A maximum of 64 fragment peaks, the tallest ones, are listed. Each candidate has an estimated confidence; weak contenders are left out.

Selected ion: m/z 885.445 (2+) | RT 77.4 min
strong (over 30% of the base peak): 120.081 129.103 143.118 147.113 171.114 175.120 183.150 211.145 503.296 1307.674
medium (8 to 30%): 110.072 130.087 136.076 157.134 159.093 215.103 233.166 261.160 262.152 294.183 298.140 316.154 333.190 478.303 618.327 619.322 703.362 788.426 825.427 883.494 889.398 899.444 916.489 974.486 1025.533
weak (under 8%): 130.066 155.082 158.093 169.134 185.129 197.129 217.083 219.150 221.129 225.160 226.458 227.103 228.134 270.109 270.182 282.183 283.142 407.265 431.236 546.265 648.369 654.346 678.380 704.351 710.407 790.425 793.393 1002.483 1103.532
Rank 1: VDTFPGQSIDFFGALR (probable)
Matched intensity: 25%
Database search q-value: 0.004
Specificity: one end was not made by the enzyme
Residues the ladder does not order: V1-D2, P5-Q7, S8-I9, F11-L15
Labelled peaks: [(120.081, "Imm-F"), (175.120, "y1"), (1307.674, "y12"), (316.154, "b3"), (298.140, "b3-H2O"), (1025.533, "y9"), (825.427, "y7"), (215.103, "b2"), (710.407, "y6"), (158.093, "y1-NH3"), (654.346, "y12(2+)"), (283.142, "int PGQ")]

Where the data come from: The digest was prepared with trypsin. The spectra were recorded with HCD fragmentation.